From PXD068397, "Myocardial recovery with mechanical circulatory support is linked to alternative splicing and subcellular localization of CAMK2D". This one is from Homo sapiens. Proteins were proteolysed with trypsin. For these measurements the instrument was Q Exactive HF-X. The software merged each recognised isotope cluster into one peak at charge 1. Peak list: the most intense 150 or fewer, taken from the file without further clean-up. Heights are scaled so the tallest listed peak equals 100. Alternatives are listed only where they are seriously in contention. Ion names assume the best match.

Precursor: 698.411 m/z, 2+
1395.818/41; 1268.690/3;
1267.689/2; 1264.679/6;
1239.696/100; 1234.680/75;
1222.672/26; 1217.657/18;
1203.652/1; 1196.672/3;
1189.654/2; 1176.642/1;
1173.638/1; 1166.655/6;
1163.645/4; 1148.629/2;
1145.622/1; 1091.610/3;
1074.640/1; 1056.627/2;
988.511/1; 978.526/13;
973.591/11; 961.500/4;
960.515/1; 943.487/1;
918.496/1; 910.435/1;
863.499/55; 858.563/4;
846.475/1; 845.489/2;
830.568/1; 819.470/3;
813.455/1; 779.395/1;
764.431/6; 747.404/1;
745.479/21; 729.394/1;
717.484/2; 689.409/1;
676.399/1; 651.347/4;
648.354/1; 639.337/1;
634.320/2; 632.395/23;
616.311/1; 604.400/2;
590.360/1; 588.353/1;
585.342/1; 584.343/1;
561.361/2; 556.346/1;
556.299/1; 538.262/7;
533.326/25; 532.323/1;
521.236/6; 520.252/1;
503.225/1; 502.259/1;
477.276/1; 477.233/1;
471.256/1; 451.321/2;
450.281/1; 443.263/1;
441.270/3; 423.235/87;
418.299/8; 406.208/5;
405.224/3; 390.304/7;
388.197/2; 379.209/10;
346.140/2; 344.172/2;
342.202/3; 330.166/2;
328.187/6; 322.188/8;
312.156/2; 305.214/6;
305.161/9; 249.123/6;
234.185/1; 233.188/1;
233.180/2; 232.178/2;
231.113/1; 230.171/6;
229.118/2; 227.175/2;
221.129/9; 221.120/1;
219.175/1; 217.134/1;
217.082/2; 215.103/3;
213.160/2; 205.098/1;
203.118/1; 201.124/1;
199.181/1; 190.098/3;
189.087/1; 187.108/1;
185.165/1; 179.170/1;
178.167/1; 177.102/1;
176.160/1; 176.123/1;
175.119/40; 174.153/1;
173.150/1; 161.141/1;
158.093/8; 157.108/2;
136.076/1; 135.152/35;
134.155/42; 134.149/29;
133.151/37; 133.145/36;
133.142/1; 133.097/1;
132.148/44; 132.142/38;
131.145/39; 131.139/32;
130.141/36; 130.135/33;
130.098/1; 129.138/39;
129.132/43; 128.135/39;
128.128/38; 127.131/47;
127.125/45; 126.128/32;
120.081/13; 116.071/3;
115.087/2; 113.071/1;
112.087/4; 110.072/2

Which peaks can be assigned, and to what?
175.119 [y1+ +R], 322.188 [y2+ +F], 423.235 [y3+ +T], 538.262 [y4+ +D], 651.347 [y5+ +L], 764.431 [y6+ +L], 863.499 [y7+ +V], 978.526 [y8+ +D], 418.299 [b1+ +(tmtpro)-I], 533.326 [b2+ +D], 632.395 [b3+ +V], 745.479 [b4+ +L], 858.563 [b5+ +L], 973.591 [b6+ +D], 1074.640 [b7+ +T], 157.108 [y1-H2O+], 158.093 [y1-NH3+], 305.161 [y2-NH3+], 405.224 [y3-H2O+], 406.208 [y3-NH3+], 520.252 [y4-H2O+], 521.236 [y4-NH3+], 634.320 [y5-NH3+], 747.404 [y6-NH3+], 845.489 [y7-H2O+], 846.475 [y7-NH3+], 960.515 [y8-H2O+], 961.500 [y8-NH3+], 1056.627 [b7-H2O+], 390.304 [a1+], 604.400 [a3+], 717.484 [a4+], 830.568 [a5+], 689.409 [precursor-H2O++], 1395.818 [precursor+], 185.165 [internal-VL-CO], 187.108 [internal-DV-CO], 189.087 [internal-DT-CO], 199.181 [internal-LL-CO], 201.124 [internal-LD-CO], 213.160 [internal-VL], 215.103 [internal-DV], 217.082 [internal-DT], 221.129 [internal-TF-CO], 227.175 [internal-LL], 229.118 [internal-LD], 231.113 [internal-TF-H2O], 249.123 [internal-TF], 312.156 [internal-LDT-H2O], 328.187 [internal-DVL], 330.166 [internal-LDT], 342.202 [internal-LLD], 441.270 [internal-DVLL], 477.233 [internal-LDTF], 112.087 [R-NH3 immonium], 120.081 [F immonium], 305.214 [cleaved tag], 126.128 [reporter ion], 127.125 [reporter ion], 127.131 [reporter ion], 128.128 [reporter ion], 128.135 [reporter ion], 129.132 [reporter ion], 129.138 [reporter ion], 130.135 [reporter ion], 130.141 [reporter ion], 131.139 [reporter ion], 131.145 [reporter ion], 132.142 [reporter ion], 132.148 [reporter ion], 133.142 [reporter ion], 133.145 [reporter ion], 133.151 [reporter ion], 134.149 [reporter ion], 134.155 [reporter ion], 135.152 [reporter ion], 176.123 [y1+ isotope]

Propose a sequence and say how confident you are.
{"(tmtpro)-IDVLLDTFR": "near certain"}

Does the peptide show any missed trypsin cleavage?
It has none.

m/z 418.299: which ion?
That peak, m/z 418.299, is b1+: the first residue (I), charge 1+.

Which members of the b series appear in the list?
b1, b2, b3, b4, b5, b6 and b7.